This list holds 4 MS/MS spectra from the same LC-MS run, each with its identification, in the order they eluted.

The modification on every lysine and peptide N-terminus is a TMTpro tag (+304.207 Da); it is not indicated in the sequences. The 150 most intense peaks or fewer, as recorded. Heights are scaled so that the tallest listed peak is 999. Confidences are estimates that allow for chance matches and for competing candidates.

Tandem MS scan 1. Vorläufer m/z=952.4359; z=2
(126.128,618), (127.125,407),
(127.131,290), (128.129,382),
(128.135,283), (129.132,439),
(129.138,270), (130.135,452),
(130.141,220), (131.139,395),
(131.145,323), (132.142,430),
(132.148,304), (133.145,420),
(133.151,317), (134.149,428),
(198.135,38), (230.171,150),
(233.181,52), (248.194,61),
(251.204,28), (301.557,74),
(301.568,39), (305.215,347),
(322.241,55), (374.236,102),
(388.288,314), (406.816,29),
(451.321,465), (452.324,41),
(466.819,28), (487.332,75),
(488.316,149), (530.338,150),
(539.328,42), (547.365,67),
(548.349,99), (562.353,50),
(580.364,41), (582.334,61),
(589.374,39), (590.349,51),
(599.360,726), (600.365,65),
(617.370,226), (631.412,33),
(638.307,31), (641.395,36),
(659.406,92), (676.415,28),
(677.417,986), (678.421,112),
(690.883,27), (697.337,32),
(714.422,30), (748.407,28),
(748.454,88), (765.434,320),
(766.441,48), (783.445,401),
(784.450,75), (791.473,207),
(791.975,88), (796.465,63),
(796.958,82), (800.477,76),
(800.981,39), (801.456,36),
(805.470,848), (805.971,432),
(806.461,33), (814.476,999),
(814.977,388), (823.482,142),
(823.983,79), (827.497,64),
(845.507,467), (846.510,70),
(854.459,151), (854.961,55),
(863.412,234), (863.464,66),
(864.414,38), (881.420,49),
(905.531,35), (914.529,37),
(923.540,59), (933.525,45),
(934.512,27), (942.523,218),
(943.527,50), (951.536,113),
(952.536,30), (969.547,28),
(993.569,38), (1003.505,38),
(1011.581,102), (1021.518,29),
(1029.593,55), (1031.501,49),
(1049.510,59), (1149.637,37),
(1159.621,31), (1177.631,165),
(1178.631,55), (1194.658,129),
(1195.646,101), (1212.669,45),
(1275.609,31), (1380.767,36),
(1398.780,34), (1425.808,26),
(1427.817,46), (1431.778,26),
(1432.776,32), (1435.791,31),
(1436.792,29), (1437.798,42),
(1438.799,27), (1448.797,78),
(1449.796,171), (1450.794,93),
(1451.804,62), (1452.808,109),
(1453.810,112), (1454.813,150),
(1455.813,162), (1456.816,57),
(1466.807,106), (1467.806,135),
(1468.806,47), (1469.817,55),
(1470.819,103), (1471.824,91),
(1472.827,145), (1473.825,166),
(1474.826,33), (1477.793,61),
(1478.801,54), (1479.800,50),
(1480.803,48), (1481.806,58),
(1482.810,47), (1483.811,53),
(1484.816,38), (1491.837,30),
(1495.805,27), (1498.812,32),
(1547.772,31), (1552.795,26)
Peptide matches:
- S(ph)RS(ph)PS(ph)PAPEK	0.95
Chemical formula: C60[13C]14H127N16[15N]4O31P3; Precursor error: +1.7 ppm; Matched intensity: 43%; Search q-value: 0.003; Protein match: Serine/arginine repetitive matrix protein 1 (Srrm1, Q52KI8); Residues the ladder does not order: S1-S5
Ions assigned:
126.128,reporter ion
127.125,reporter ion
127.131,reporter ion
128.129,reporter ion
128.135,reporter ion
129.132,reporter ion
129.138,reporter ion
130.135,reporter ion
130.141,reporter ion
131.139,reporter ion
131.145,reporter ion
132.142,reporter ion
132.148,reporter ion
133.145,reporter ion
133.151,reporter ion
134.149,reporter ion
305.215,cleaved tag
451.321,y1
452.324,y1 isotope
530.338,b2-H3PO4
562.353,y2-H2O
580.364,y2
659.406,y3-H2O
677.417,y3
678.421,y3 isotope
697.337,b3-H3PO4
748.454,y4
827.497,y5-H2O
845.507,y5
846.510,y5 isotope
914.529,y6-H3PO4
1011.581,y7-H3PO4

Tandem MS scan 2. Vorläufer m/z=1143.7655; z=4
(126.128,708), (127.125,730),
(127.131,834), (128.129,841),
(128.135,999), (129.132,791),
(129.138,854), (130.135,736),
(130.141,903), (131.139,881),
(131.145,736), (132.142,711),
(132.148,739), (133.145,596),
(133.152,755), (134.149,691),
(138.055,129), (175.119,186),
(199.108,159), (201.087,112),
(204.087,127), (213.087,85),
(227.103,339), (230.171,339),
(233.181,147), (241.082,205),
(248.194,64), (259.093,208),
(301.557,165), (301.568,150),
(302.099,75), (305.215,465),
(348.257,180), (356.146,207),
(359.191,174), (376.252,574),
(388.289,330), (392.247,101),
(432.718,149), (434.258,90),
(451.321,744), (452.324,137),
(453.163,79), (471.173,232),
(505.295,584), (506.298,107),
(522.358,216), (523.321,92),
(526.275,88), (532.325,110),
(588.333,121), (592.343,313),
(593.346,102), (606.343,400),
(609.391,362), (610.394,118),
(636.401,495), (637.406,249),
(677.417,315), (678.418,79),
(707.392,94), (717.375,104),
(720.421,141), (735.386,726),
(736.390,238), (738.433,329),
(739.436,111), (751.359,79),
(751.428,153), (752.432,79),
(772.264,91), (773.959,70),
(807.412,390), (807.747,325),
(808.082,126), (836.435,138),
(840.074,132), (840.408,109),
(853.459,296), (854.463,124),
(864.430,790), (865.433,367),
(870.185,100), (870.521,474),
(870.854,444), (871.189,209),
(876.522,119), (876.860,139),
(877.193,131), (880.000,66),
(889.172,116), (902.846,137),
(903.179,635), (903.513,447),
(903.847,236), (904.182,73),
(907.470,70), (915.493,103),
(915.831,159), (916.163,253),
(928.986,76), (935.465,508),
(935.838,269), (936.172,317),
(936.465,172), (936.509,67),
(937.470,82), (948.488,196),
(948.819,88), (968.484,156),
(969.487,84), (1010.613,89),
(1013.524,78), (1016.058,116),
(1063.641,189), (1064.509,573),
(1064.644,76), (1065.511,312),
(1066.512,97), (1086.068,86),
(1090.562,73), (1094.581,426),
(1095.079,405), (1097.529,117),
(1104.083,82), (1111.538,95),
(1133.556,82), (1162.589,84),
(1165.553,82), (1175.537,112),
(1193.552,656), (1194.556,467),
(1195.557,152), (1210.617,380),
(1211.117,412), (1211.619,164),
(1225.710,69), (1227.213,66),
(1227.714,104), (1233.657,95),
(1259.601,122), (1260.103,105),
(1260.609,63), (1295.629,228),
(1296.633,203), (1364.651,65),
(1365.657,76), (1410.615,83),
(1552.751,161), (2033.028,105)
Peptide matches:
- AETEEAEEPEEDGEDNASGSASKHS(ph)PTEDDESAK as its M+2 isotope	0.90
Chemical formula: C164[13C]21H289N42[15N]6O83P; Matched intensity: 64%; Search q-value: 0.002; Protein match: Microtubule-associated protein 1B (Map1b, P14873); Residues the ladder does not order: P9-S25, P26-T27
Ions assigned:
126.128,reporter ion
127.125,reporter ion
127.131,reporter ion
128.129,reporter ion
128.135,reporter ion
129.132,reporter ion
129.138,reporter ion
130.135,reporter ion
130.141,reporter ion
131.139,reporter ion
131.145,reporter ion
132.142,reporter ion
132.148,reporter ion
133.145,reporter ion
133.152,reporter ion
134.149,reporter ion
199.108,int(PT)
201.087,int(EA)
227.103,int(EP)
241.082,int(EE-H2O)
259.093,int(EE)
302.099,int(EDG)
305.215,cleaved tag
348.257,a1
356.146,int(EEP)
376.252,b1
451.321,y1
452.324,y1 isotope
471.173,int(PEED)
505.295,b2
506.298,b2 isotope
522.358,y2
588.333,b3-H2O
606.343,b3
609.391,y3
610.394,y3 isotope
707.392,a4
717.375,b4-H2O
720.421,y4-H2O
735.386,b4
736.390,b4 isotope
738.433,y4
739.436,y4 isotope
751.359,y11-H3PO4++
836.435,y5-NH3
853.459,y5
854.463,y5 isotope
864.430,b5
865.433,b5 isotope
907.470,a6
935.465,b6
936.465,b6 isotope
937.470,b6 2nd isotope
968.484,y6
969.487,y6 isotope
1064.509,b7
1065.511,b7 isotope
1066.512,b7 2nd isotope
1097.529,y7
1165.553,a8
1175.537,b8-H2O
1193.552,b8
1194.556,b8 isotope
1195.557,b8 2nd isotope
1295.629,y9
1296.633,y9 isotope
1364.651,y10-H3PO4
1365.657,y10-H3PO4 isotope

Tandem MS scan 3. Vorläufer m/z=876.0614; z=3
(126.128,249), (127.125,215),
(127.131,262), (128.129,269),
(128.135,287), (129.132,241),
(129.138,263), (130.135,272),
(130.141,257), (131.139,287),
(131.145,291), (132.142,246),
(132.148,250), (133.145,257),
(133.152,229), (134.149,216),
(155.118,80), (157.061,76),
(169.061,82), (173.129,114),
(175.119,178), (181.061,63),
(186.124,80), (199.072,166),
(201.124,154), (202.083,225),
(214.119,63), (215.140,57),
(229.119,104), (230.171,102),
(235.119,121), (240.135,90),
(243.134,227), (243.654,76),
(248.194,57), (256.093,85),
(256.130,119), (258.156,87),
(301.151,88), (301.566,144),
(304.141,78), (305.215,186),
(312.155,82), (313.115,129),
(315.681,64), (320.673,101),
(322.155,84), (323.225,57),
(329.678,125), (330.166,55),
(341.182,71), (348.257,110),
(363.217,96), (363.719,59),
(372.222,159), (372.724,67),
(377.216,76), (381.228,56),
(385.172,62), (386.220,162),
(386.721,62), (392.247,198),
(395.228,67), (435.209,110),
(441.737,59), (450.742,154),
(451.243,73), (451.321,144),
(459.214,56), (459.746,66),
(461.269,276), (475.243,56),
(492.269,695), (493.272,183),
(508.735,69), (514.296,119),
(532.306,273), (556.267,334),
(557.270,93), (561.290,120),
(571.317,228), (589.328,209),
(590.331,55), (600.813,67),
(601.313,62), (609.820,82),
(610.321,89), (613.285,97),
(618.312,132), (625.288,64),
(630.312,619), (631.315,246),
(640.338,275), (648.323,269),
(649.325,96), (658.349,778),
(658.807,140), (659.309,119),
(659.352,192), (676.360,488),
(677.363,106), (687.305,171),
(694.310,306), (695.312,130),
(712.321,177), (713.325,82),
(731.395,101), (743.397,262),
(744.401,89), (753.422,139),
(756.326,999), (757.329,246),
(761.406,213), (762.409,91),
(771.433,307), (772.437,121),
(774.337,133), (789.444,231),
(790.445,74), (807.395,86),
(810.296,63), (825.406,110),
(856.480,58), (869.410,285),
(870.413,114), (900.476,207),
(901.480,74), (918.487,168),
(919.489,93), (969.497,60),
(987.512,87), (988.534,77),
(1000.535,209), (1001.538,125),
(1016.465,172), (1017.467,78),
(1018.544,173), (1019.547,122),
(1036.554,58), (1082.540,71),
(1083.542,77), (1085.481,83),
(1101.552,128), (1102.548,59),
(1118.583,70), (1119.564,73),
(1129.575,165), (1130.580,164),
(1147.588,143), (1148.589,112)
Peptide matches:
- SS(ph)AGSLESNVEGSIISS(ph)PHM(ox)R as its M+1 isotope	0.85
- S(ph)SAGSLESNVEGSIISS(ph)PHM(ox)R as its M+1 isotope	0.10
Chemical formula: C95[13C]7H172N28[15N]2O44P2S; Matched intensity: 49%; Protein match: IQ motif and Sec7 domain 1 (Iqsec1, E9PUA3); Residues the ladder does not order: S2-G4, L6-E7, S8-I15, S16-S17
Ions assigned under the best match:
126.128,reporter ion
127.125,reporter ion
127.131,reporter ion
128.129,reporter ion
128.135,reporter ion
129.132,reporter ion
129.138,reporter ion
130.135,reporter ion
130.141,reporter ion
131.139,reporter ion
131.145,reporter ion
132.142,reporter ion
132.148,reporter ion
133.145,reporter ion
133.152,reporter ion
134.149,reporter ion
175.119,y1
258.156,y2-CH4SO
301.151,int(SNV)
305.215,cleaved tag
312.155,int(SLE-H2O)
322.155,y2
330.166,int(SLE)
392.247,b1
459.214,y3
461.269,b2-H3PO4
492.269,y4-CH4SO
493.272,y4-CH4SO isotope
532.306,b3-H3PO4
556.267,y4
557.270,y4 isotope
589.328,b4-H3PO4
590.331,b4-H3PO4 isotope
625.288,y5-H3PO4
659.309,a4
676.360,b5-H3PO4
677.363,b5-H3PO4 isotope
687.305,b4
712.321,y6-H3PO4
713.325,y6-H3PO4 isotope
756.326,b5-H2O
757.329,b5-H2O isotope
774.337,b5
789.444,b6-H3PO4
790.445,b6-H3PO4 isotope
810.296,y6
825.406,y7-H3PO4
869.410,b6-H2O
870.413,b6-H2O isotope
918.487,b7-H3PO4
919.489,b7-H3PO4 isotope
1016.465,b7
1017.467,b7 isotope
1082.540,y10-H3PO4
1083.542,y10-H3PO4 isotope
1085.481,b8-H2O
1119.564,b9-H3PO4

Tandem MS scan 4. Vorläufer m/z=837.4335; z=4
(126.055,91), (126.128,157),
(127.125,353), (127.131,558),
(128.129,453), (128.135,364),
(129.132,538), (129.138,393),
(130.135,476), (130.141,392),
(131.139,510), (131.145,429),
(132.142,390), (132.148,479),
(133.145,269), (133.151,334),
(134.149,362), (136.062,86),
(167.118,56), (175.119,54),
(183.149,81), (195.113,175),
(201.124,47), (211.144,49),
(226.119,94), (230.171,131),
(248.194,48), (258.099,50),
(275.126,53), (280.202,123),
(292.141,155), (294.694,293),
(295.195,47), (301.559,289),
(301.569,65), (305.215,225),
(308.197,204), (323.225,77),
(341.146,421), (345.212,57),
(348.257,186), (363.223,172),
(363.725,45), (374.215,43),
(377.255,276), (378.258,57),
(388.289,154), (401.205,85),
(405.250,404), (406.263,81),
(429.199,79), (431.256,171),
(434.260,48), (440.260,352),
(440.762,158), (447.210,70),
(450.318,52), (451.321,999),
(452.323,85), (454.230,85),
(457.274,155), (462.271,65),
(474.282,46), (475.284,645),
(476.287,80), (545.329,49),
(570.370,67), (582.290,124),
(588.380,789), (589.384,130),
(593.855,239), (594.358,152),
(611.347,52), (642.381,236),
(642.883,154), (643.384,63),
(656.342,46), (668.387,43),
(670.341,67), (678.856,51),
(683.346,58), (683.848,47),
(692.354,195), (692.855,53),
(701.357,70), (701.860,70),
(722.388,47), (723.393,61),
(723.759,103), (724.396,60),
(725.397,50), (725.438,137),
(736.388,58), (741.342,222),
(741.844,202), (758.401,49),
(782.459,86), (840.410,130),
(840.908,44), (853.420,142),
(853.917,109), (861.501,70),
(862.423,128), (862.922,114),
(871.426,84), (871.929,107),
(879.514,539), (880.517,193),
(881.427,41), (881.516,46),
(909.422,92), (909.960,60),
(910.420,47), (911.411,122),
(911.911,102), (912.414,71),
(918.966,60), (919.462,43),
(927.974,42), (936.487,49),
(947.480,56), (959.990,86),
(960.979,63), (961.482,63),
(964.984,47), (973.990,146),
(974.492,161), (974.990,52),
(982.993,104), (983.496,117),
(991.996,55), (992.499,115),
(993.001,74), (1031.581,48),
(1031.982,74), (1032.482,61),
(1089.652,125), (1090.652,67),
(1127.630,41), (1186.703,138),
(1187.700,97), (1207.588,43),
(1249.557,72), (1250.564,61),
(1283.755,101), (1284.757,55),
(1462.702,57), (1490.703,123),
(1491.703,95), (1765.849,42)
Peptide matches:
- TS(ph)PGEERGPWPQDLQPPPLPGHHK as its M+1 isotope	0.98
Chemical formula: C135[13C]14H228N37[15N]4O44P; Matched intensity: 74%; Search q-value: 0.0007; Protein match: Spectrin beta chain (Sptb, Q3UGX2); Residues the ladder does not order: S2-W10, P11-D13, L14-Q15, P18-L19
Ions assigned:
126.128,reporter ion
127.125,reporter ion
127.131,reporter ion
128.129,reporter ion
128.135,reporter ion
129.132,reporter ion
129.138,reporter ion
130.135,reporter ion
130.141,reporter ion
131.139,reporter ion
131.145,reporter ion
132.142,reporter ion
132.148,reporter ion
133.145,reporter ion
133.151,reporter ion
134.149,reporter ion
167.118,int(PP-CO)
183.149,int(PL-CO)
195.113,int(PP)
211.144,int(PL)
226.119,int(PQ)
275.126,int(HH)
292.141,int(PGH)
294.694,y2++
295.195,y2++ isotope
305.215,cleaved tag
308.197,int(PPL)
341.146,int(PQD)
363.223,y3++
363.725,y3++ isotope
405.250,int(PPPL)
406.263,b1
429.199,int(PGHH)
440.260,y5++
440.762,y5++ isotope
451.321,y1
452.323,y1 isotope
454.230,int(PQDL)
462.271,int(PPLPG)
475.284,b2-H3PO4
476.287,b2-H3PO4 isotope
545.329,y7++
570.370,y2-H2O
582.290,int(PQDLQ)
588.380,y2
589.384,y2 isotope
593.855,y8++
594.358,y8++ isotope
642.381,y9++
642.883,y9++ isotope
643.384,y9++ 2nd isotope
692.354,b10-H3PO4++
692.855,b10-H3PO4++ isotope
725.438,y3
741.342,b10++
741.844,b10++ isotope
758.401,b5-H3PO4
782.459,y4
862.423,b13-H3PO4++
862.922,b13-H3PO4++ isotope
879.514,y5
880.517,y5 isotope
881.516,y5 2nd isotope
911.411,b13++
911.911,b13++ isotope
912.414,b13++ 2nd isotope
918.966,b14-H3PO4++
919.462,b14-H3PO4++ isotope
982.993,b15-H3PO4++
983.496,b15-H3PO4++ isotope
1031.982,b15++
1032.482,b15++ isotope
1089.652,y7
1090.652,y7 isotope
1186.703,y8
1187.700,y8 isotope
1283.755,y9
1284.757,y9 isotope

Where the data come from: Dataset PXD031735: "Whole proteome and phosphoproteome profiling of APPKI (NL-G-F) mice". Sample species: Mus musculus. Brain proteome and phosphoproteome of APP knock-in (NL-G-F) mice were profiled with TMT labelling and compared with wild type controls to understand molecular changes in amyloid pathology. Brains lysed, digested, labeled with 16 TMT tags and pooled; basic pH RP fractionation, 95% phosphopeptide enrichment and 5% whole proteome; nano-LC 2.5 h (proteome) or 4 h (phospho) gradient on Q Exactive HF. Sample conditions: material: brain. Digestion of the proteins employed trypsin. The spectra come from Q Exactive HF, and fragmentation was by HCD.